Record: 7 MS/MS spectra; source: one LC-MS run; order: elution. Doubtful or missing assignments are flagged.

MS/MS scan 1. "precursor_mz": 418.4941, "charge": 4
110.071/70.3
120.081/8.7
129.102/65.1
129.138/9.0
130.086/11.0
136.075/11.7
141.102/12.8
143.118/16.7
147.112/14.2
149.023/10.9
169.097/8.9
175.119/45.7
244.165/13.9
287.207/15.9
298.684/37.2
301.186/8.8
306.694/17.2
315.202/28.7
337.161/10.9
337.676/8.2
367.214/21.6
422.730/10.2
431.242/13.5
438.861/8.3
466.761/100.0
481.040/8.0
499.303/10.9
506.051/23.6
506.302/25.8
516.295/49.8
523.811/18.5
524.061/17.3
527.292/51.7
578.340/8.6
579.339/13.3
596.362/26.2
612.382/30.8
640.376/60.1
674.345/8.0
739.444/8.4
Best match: LREAGLVAQHPPARR, high
Assigned peaks: 466.761 y8²⁺, 110.071 Imm-H, 640.376 b6, 527.292 b5, 516.295 y9²⁺, 175.119 y1, 298.684 y5²⁺, 612.382 a6, 596.362 y5, 367.214 y6²⁺, 431.242 y7²⁺, 579.339 y5-NH3, 141.102 int PA-CO, 337.161 int AQH, 422.730 y7-NH3²⁺, 169.097 int PA, 739.444 b7

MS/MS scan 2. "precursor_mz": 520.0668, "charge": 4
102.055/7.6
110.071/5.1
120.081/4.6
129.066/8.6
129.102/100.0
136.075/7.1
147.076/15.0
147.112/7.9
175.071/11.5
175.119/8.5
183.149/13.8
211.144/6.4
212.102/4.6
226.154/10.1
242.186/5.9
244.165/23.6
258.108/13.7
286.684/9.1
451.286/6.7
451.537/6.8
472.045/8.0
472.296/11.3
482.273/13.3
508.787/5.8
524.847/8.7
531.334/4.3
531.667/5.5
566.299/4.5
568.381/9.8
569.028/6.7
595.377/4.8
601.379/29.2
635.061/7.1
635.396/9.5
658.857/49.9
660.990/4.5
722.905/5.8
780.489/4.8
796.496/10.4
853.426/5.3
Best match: SSTPLSEAKKPAALKPKVPK, fairly high
Assigned peaks: 129.102 y1-H2O, 601.379 y17³⁺, 244.165 y2, 147.076 a2, 258.108 b3-H2O, 175.071 b2, 796.496 y15²⁺, 226.154 y2-H2O, 568.381 y5, 635.396 y18³⁺ 13C, 524.847 y10²⁺, 147.112 y1, 102.055 Imm-E, 635.061 y18³⁺, 451.537 y17⁴⁺ 13C, 451.286 y17⁴⁺, 569.028 y16³⁺, 531.667 y15³⁺ 13C, 531.334 y15³⁺

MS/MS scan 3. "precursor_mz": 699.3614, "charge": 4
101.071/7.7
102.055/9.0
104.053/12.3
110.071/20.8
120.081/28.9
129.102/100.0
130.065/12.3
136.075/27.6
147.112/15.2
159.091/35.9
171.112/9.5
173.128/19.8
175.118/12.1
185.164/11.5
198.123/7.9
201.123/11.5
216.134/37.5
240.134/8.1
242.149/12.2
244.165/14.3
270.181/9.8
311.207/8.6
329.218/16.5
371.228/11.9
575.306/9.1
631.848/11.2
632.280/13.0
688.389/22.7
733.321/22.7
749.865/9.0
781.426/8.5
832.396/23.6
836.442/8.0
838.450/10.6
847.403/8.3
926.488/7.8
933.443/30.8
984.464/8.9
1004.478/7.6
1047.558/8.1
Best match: SKIVGAPMHDLLLWNNATVTTC(+57.02)HSK selected as M+1, fairly high
Assigned peaks: 129.102 y1-H2O, 216.134 b2, 159.091 Imm-W, 933.443 y8, 832.396 y7, 733.321 y6, 688.389 b13²⁺, 110.071 Imm-H, 173.128 int TV-CO, 329.218 b3, 147.112 y1, 632.280 y5, 104.053 Imm-M, 201.123 int TV, 631.848 b12²⁺, 838.450 b15²⁺, 270.181 int IVG, 575.306 b11²⁺, 311.207 b3-H2O, 781.426 b14²⁺, 198.123 b2-H2O, 1004.478 y9

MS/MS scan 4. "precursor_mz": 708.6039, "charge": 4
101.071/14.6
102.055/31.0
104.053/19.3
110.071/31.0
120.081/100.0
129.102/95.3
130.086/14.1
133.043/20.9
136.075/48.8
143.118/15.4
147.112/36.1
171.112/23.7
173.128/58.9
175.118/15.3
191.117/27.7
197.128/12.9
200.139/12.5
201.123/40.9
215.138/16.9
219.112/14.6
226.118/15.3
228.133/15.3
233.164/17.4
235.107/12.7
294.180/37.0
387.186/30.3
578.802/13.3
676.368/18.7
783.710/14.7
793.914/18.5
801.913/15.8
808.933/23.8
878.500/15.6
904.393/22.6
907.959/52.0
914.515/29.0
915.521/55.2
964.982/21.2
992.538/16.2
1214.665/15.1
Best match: IGVSSDSGSINPMSEGFKFSKPIGDFK, fairly high
Assigned peaks: 120.081 Imm-F, 129.102 y1-H2O, 907.959 y16²⁺, 294.180 y2, 147.112 y1, 102.055 Imm-E, 171.112 b2, 964.982 y17²⁺, 104.053 Imm-M, 676.368 y6, 793.914 y14²⁺, 143.118 a2, 130.086 y1-NH3

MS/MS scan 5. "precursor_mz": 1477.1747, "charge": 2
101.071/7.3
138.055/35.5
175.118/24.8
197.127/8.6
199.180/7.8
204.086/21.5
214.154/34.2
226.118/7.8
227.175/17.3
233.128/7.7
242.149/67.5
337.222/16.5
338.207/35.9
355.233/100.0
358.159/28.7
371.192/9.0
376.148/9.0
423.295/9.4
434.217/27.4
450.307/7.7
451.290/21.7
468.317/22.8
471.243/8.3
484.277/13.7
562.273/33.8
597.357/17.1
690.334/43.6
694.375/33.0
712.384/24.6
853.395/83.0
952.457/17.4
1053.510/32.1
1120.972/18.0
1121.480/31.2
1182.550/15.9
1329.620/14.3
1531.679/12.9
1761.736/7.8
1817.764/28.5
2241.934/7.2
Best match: QLIIEDPYYGNDSDFETVYQQC(+57.02)VR selected as M+1, fairly high
Assigned peaks: 355.233 b3, 853.395 y6, 242.149 b2, 690.334 y5, 338.207 b3-NH3, 214.154 a2, 562.273 y4, 694.375 b6-H2O, 1053.510 y8, 1121.480 y18²⁺ 13C, 358.159 int IED, 1817.764 y15, 434.217 y3, 175.118 y1, 712.384 b6, 468.317 b4, 451.290 b4-NH3, 1120.972 y18²⁺, 952.457 y7, 227.175 int LI, 597.357 b5, 337.222 b3-H2O, 1182.550 y9, 1329.620 y10, 1531.679 y12, 376.148 int DPY, 471.243 int IIED, 199.180 int LI-CO, 450.307 b4-H2O, 101.071 a1

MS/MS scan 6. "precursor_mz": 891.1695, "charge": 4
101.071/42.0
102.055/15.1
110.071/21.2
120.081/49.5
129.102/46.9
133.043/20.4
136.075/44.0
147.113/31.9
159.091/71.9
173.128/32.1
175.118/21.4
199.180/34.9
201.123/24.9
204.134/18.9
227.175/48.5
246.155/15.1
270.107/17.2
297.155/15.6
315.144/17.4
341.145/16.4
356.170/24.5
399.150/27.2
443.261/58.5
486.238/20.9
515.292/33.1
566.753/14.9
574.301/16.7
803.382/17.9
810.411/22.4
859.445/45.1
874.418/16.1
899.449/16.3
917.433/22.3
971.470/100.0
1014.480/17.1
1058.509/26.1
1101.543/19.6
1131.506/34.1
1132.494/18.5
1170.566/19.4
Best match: AFHLFC(+57.02)LRPALYEVPDGEWQC(+57.02)PAC(+57.02)QPATAR selected as M+1, low / AFHLFC(+57.02)LRPALYEVPDGEWQ(+0.98)C(+57.02)PAC(+57.02)QPATAR, very low
The extra dalton could be deamidation or an isotope peak.
Assigned peaks (best match): 971.470 y9, 159.091 Imm-W, 120.081 Imm-F, 859.445 b14²⁺, 136.075 Imm-Y, 101.071 Imm-Q, 1131.506 y10, 515.292 y5, 399.150 int PDGE, 1058.509 b18²⁺, 356.170 b3, 175.118 y1, 110.071 Imm-H, 486.238 y9²⁺, 133.043 Imm-C(cam), 803.382 y7, 315.144 int WQ, 270.107 int PDG, 874.418 y8, 297.155 int QPA, 102.055 Imm-E, 246.155 y2

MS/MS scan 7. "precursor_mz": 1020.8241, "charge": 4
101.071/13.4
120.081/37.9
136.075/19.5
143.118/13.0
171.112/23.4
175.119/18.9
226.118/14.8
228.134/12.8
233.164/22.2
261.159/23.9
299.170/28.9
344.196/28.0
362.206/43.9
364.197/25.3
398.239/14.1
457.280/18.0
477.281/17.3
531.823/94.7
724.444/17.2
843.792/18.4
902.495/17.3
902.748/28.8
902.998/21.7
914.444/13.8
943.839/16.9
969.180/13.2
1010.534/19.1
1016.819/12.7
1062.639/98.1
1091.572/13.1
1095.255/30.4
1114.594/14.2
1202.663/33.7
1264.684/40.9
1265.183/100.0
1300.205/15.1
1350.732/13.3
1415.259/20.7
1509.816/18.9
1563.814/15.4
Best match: LFTLPLLHYLEVSGC(+57.02)GSLRAPGPGLAQGLPQLHSLVLR, low
Assigned peaks: 1062.639 y9, 531.823 y9²⁺, 362.206 b3, 120.081 Imm-F, 1202.663 y34³⁺, 299.170 int QGL, 344.196 b3-H2O, 261.159 b2, 171.112 int GL, 233.164 a2, 136.075 Imm-Y, 175.119 y1, 1509.816 b29²⁺, 457.280 b4-H2O, 724.444 y6, 226.118 int PQ, 1114.594 b20²⁺, 101.071 Imm-Q, 969.180 b28³⁺, 143.118 int GL-CO

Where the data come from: The analysed material came from Homo sapiens. The proteins underwent trypsin digestion. Method used for fragmentation: HCD.